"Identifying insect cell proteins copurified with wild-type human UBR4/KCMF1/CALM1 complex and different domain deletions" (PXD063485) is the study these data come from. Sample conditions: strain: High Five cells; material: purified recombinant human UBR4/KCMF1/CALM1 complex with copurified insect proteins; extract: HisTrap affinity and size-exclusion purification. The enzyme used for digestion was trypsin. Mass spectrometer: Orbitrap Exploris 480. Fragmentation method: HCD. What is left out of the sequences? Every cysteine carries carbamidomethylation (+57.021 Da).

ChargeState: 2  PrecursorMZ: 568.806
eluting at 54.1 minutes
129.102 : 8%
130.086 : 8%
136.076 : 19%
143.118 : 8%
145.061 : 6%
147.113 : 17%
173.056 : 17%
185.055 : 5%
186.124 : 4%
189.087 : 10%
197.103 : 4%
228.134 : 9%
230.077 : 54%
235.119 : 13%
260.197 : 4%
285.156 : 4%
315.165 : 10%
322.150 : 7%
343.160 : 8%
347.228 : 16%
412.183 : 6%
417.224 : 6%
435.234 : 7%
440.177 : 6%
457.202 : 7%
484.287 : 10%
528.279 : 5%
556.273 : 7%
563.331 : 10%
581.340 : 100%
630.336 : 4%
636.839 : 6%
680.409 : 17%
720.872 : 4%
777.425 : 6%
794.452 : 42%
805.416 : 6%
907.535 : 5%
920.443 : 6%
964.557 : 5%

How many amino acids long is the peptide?
Its length is 11 residues.

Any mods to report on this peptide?
No, none.

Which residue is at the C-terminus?
The residue is lysine (K).

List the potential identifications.
DGGLNVPHSIK, 99%

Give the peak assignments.
581.340 y5+, 230.077 b3+, 794.452 y7+, 680.409 y6+, 147.113 y1+, 173.056 b2+, 347.228 y3+, 235.119 int. PH, 484.287 y4+, 563.331 y5-H2O+, 315.165 a4+, 228.134 int. LN, 343.160 b4+, 130.086 y1-NH3+, 129.102 y1-H2O+, 322.150 int. PHS, 556.273 b6+, 435.234 int. PHSI, 457.202 b5+, 145.061 a2+, 777.425 y7-NH3+, 440.177 b5-NH3+, 528.279 a6+, 907.535 y8+, 964.557 y9+, 260.197 y2+, 285.156 int. GLN

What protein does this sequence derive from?
Large ribosomal subunit protein uL18 (LOC113492511, A0A7E5VBX4), residues 168 to 178.

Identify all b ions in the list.
b2, b3, b4, b5 and b6.

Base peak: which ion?
The m/z 581.340 peak is y5+, meaning the last 5 residues (PHSIK), charge 1+.

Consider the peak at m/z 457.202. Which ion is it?
m/z 457.202, ion b5+, the first 5 residues (DGGLN), charge 1+.